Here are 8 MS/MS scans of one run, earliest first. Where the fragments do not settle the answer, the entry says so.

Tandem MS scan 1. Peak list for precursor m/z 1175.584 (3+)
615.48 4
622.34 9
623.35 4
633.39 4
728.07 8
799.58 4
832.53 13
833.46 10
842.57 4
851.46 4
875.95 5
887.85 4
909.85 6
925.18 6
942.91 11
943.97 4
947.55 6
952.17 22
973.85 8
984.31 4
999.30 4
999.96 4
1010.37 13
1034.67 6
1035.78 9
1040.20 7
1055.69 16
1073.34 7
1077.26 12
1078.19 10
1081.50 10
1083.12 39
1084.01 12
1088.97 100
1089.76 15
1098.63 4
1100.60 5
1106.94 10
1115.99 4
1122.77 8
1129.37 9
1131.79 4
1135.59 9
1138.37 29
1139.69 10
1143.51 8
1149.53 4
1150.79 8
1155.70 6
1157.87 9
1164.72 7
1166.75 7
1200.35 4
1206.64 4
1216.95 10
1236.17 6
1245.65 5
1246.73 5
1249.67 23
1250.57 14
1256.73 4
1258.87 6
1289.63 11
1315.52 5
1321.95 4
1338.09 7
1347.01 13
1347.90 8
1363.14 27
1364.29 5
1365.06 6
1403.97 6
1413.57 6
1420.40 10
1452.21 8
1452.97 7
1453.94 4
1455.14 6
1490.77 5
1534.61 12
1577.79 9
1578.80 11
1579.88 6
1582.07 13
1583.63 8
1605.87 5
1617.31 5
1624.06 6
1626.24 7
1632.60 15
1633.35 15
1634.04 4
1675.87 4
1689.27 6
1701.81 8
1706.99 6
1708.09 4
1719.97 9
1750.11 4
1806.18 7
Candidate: FIPVNDLPSAHTDVTVVNNQIN[Deamidated]TSDPIMESQK (50%); else FIPVNDLPSAHTDVTVVNN[Deamidated]QINTSDPIMESQK (25%); else FIPVNDLPSAHTDVTVVN[Deamidated]NQINTSDPIMESQK (5%)
Identified fragments (best match): 622.34 -> y5, 832.53 -> y7, 947.55 -> y8, 1135.59 -> y10, 1605.87 -> y14, 1719.97 -> y15, 1010.37 -> y18^2, 1236.17 -> y22^2, 1420.40 -> y26^2, 1534.61 -> y28^2, 1632.60 -> y30^2, 1088.97 -> y30^3, 799.58 -> b7, 1706.99 -> b16, 1081.50 -> b20^2, 1138.37 -> b21^2, 1289.63 -> b24^2, 1347.01 -> b25^2, 1452.21 -> b27^2, 1701.81 -> y15-H2O, 1083.12 -> y30-H2O^3, 1129.37 -> b21-H2O^2, 623.35 -> y5+i, 1708.09 -> b16+i

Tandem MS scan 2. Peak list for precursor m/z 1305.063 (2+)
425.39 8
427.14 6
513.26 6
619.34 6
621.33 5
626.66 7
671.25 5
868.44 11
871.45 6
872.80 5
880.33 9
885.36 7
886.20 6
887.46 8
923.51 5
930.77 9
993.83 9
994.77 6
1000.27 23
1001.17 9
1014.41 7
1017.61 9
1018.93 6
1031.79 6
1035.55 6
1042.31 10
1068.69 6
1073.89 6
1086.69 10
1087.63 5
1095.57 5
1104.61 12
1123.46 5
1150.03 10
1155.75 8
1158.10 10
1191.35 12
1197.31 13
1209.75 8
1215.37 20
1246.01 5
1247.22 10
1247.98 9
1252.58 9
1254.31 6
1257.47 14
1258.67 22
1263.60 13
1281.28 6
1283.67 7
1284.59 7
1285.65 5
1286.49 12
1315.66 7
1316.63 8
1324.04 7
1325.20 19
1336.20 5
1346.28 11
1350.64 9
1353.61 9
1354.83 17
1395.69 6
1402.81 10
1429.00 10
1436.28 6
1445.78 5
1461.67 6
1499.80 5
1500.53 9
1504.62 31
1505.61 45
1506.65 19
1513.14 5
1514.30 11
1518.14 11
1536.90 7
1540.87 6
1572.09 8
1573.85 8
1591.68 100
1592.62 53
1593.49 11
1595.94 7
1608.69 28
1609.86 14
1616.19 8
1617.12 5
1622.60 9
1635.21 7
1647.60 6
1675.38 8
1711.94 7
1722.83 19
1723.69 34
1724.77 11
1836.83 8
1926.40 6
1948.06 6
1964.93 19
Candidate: SQLDSIEIMSPDYEESYTEEDK picked at isotope +1 (90%)
Identified fragments: 621.33 -> y5, 871.45 -> y7, 1000.27 -> y8, 1504.62 -> y12, 1591.68 -> y13, 1722.83 -> y14, 1964.93 -> y16, 1197.31 -> y20^2, 1017.61 -> b9, 1104.61 -> b10, 1316.63 -> b12, 1608.69 -> b14, 427.14 -> b4-NH3, 513.26 -> b5-H2O, 868.44 -> b8-H2O, 1086.69 -> b10-H2O, 1461.67 -> b13-H2O, 1001.17 -> y8+i, 1592.62 -> y13+i, 1609.86 -> b14+i

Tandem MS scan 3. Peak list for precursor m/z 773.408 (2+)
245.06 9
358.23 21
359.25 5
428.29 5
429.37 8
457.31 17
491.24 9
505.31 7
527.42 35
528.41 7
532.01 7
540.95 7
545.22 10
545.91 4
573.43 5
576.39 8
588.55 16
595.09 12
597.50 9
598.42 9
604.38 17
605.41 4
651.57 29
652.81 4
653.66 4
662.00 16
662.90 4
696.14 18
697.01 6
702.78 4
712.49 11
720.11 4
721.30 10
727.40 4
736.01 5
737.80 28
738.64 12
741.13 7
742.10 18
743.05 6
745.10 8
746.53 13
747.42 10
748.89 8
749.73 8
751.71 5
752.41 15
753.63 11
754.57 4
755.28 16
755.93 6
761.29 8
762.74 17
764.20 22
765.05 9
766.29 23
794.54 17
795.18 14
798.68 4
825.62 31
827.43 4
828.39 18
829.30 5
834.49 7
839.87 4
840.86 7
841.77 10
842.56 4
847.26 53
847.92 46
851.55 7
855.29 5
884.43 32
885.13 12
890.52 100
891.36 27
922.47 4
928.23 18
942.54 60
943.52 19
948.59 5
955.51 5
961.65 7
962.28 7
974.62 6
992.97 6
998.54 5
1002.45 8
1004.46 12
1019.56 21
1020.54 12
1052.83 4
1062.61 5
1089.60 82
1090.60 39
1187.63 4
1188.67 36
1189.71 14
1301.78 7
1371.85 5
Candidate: MIIVFN[Deamidated]DNAPAALR (85%); else MIIVFNDN[Deamidated]APAALR (10%)
Identified fragments (best match): 527.42 -> y5, 598.42 -> y6, 712.49 -> y7, 827.43 -> y8, 942.54 -> y9, 1089.60 -> y10, 1188.67 -> y11, 595.09 -> y11^2, 1301.78 -> y12, 651.57 -> y12^2, 245.06 -> b2, 358.23 -> b3, 457.31 -> b4, 604.38 -> b5, 834.49 -> b7, 948.59 -> b8, 1019.56 -> b9, 1187.63 -> b11, 1371.85 -> b13, 1002.45 -> b9-NH3, 429.37 -> a4, 576.39 -> a5, 528.41 -> y5+i, 605.41 -> b5+i, 943.52 -> y9+i, 1020.54 -> b9+i, 1090.60 -> y10+i, 1189.71 -> y11+i

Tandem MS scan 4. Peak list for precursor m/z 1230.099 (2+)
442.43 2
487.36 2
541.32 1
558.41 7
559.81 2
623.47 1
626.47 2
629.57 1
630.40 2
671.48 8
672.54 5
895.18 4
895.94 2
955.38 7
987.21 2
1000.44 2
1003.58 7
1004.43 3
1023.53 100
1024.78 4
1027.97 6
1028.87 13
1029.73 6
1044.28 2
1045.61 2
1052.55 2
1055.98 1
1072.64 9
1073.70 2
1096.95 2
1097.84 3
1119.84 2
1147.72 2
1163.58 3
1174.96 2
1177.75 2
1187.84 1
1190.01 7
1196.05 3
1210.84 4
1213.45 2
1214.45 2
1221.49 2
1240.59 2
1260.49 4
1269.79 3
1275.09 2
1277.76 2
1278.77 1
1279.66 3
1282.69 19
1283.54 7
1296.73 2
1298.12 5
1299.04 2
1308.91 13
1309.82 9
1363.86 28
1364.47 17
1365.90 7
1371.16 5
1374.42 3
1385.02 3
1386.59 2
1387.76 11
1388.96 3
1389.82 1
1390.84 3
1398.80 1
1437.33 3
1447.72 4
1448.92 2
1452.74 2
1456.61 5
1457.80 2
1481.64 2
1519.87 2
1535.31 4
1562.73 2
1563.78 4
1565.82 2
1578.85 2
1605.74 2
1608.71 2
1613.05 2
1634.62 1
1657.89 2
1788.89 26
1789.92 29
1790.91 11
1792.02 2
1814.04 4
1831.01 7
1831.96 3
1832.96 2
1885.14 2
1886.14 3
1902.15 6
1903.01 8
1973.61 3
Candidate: MLLEALPEN[Deamidated]GLNC[Carbamidomethyl]PGGYAPSINK (95%)
Identified fragments: 1003.58 -> y10, 1163.58 -> y11, 1390.84 -> y13, 1447.72 -> y14, 1562.73 -> y15, 1788.89 -> y17, 895.18 -> y17^2, 987.21 -> y19^2, 671.48 -> b6, 1296.73 -> b12, 1831.01 -> b17, 1052.55 -> b10-NH3, 1279.66 -> b12-NH3, 1814.04 -> b17-NH3, 672.54 -> b6+i, 1004.43 -> y10+i, 1448.92 -> y14+i, 1789.92 -> y17+i, 1831.96 -> b17+i

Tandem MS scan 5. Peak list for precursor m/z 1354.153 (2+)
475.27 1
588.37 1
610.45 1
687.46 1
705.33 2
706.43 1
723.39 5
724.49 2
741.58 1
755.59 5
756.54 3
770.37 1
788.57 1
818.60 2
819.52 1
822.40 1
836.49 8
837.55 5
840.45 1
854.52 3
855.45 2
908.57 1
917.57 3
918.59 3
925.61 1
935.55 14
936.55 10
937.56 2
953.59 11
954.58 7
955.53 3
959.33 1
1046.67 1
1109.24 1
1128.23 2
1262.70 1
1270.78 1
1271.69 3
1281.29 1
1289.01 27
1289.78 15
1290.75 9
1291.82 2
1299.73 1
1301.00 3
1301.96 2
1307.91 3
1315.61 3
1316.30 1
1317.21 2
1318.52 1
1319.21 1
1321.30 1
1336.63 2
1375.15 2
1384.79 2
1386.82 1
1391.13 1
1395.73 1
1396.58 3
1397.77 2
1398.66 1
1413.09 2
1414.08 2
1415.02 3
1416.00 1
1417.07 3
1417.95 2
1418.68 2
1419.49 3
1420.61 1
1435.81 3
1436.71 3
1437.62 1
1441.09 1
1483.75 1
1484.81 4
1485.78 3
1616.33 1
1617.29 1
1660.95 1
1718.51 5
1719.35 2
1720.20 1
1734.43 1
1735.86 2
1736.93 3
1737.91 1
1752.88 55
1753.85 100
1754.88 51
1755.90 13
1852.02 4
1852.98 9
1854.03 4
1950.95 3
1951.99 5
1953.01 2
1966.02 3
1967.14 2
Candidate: TFSEYLLVPGYSSSQC[Carbamidomethyl]MPANVNLK picked at isotope +2 (50%); else TFSEYLLVPGYSSSQ[Deamidated]C[Carbamidomethyl]MPANVNLK picked at isotope +1 (30%)
Identified fragments (best match): 755.59 -> y7, 1435.81 -> y13, 1752.88 -> y16, 1852.02 -> y17, 854.52 -> b7, 953.59 -> b8, 1950.95 -> b17, 1735.86 -> y16-NH3, 917.57 -> y17-H2O^2, 723.39 -> b6-H2O, 836.49 -> b7-H2O, 935.55 -> b8-H2O, 724.49 -> b6-H2O+i, 837.55 -> b7-H2O+i, 936.55 -> b8-H2O+i, 954.58 -> b8+i, 1436.71 -> y13+i, 1736.93 -> y16-NH3+i

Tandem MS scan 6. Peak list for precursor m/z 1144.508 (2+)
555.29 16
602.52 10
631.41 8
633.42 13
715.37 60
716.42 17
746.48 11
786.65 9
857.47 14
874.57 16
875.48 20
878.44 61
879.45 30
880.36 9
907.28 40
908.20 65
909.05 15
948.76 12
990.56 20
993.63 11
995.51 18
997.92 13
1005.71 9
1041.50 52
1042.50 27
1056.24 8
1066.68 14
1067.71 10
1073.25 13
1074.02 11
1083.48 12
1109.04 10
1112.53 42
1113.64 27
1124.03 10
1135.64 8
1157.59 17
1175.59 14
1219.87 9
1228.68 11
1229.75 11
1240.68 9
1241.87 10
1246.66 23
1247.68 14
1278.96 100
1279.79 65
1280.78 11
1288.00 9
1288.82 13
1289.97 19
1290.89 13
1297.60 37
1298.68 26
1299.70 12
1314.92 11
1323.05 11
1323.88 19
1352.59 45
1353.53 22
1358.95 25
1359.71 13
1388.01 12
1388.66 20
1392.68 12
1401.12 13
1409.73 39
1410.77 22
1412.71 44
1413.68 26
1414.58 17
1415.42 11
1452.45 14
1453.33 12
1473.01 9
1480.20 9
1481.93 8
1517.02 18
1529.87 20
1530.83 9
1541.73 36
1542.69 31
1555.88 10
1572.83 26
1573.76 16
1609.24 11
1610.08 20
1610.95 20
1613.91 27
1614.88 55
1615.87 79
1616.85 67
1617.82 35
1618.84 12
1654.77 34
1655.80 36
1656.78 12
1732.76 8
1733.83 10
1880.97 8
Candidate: YIDQLLEN[Deamidated]GQAYYC[Carbamidomethyl]FC[Carbamidomethyl]TK picked at isotope +1 (60%); else YIDQLLEDGQAYYC[Carbamidomethyl]FC[Carbamidomethyl]TK picked at isotope +1 (30%)
Identified fragments (best match): 555.29 -> y4, 715.37 -> y5, 878.44 -> y6, 1041.50 -> y7, 1112.53 -> y8, 1240.68 -> y9, 1297.60 -> y10, 1412.71 -> y11, 1541.73 -> y12, 1654.77 -> y13, 633.42 -> b5, 746.48 -> b6, 875.48 -> b7, 990.56 -> b8, 1175.59 -> b10, 1246.66 -> b11, 1409.73 -> b12, 1572.83 -> b13, 1732.76 -> b14, 857.47 -> b7-H2O, 1157.59 -> b10-H2O, 1228.68 -> b11-H2O, 1392.68 -> b12-NH3, 716.42 -> y5+i, 879.45 -> y6+i, 1042.50 -> y7+i, 1113.64 -> y8+i, 1229.75 -> b11-H2O+i, 1247.68 -> b11+i, 1298.68 -> y10+i, 1410.77 -> b12+i, 1413.68 -> y11+i, 1542.69 -> y12+i, 1573.76 -> b13+i, 1655.80 -> y13+i, 1733.83 -> b14+i

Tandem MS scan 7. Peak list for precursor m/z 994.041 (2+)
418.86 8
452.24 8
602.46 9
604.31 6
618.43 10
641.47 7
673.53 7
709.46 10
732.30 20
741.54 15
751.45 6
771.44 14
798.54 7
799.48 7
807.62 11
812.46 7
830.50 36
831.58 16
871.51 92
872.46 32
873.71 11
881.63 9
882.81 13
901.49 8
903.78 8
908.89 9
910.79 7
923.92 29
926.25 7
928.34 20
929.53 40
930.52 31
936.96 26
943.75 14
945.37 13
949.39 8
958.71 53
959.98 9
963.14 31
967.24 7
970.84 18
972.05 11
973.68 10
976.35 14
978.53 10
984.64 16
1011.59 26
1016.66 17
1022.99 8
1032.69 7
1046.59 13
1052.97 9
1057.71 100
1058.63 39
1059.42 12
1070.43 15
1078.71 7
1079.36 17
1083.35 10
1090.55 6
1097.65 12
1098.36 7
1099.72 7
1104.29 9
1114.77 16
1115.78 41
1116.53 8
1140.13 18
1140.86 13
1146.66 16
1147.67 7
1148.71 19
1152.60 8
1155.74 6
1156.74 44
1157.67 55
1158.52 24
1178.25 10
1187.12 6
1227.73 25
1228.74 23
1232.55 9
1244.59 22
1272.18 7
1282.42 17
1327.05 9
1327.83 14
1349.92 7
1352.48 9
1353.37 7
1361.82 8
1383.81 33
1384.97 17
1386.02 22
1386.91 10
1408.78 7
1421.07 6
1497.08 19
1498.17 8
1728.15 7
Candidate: GMGLMIGVAVSVPTGEIINK picked at isotope +1 (90%)
Identified fragments: 673.53 -> y6, 871.51 -> y8, 1057.71 -> y10, 1156.74 -> y11, 1227.73 -> y12, 1383.81 -> y14, 1497.08 -> y15, 830.50 -> b9, 929.53 -> b10, 1016.66 -> b11, 1115.78 -> b12, 812.46 -> b9-H2O, 1097.65 -> b12-H2O, 901.49 -> a10, 984.64 -> prec-H2O^2, 831.58 -> b9+i, 872.46 -> y8+i, 1058.63 -> y10+i, 1228.74 -> y12+i, 1384.97 -> y14+i, 1498.17 -> y15+i

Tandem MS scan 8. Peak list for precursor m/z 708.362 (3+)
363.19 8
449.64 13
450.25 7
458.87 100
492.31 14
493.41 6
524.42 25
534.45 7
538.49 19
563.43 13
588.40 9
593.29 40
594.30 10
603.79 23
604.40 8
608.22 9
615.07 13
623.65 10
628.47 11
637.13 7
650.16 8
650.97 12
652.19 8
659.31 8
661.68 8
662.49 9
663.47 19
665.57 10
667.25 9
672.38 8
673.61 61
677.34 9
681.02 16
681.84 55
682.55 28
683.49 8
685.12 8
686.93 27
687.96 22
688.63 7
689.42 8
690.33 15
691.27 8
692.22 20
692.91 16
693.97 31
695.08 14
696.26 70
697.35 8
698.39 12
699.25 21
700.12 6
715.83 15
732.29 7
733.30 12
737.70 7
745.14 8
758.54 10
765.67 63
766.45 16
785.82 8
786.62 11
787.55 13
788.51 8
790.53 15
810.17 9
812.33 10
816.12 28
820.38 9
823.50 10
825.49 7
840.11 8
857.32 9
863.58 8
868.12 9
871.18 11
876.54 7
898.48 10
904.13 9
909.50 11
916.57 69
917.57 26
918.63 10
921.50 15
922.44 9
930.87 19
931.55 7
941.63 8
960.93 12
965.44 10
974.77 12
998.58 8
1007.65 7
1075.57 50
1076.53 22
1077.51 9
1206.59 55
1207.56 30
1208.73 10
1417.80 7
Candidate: YVGEELVDGLMPLLTETSR picked at isotope +1 (99%)
Identified fragments: 363.19 -> y3, 492.31 -> y4, 593.29 -> y5, 916.57 -> y8, 458.87 -> y8^2, 524.42 -> y9^2, 667.25 -> y12^2, 790.53 -> b7, 1075.57 -> b10, 538.49 -> b10^2, 1206.59 -> b11, 603.79 -> b11^2, 765.67 -> b14^2, 816.12 -> b15^2, 974.77 -> b18^2, 898.48 -> y8-H2O, 930.87 -> y17^2 or b17^2, 493.41 -> y4+i, 594.30 -> y5+i, 917.57 -> y8+i, 1076.53 -> b10+i, 1207.56 -> b11+i

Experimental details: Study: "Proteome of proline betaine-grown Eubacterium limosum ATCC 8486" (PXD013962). The sample originates from Eubacterium limosum. The study asks which enzymes let the human gut acetogen Eubacterium limosum demethylate proline betaine to N-methyl proline. Cells grown on defined medium with proline betaine were profiled by proteomics, and the proteomes were compared with lactate-grown cells to find the proline betaine:tetrahydrofolate methyltransferase system. Conditions of this sample: strain: ATCC 8486; material: cells; medium: defined medium with 50 mM proline betaine; treatment: growth substrate proline betaine. The protease used was trypsin. The instrument in this experiment was Orbitrap Fusion. Expect fragment mass errors of up to 0.5 m/z.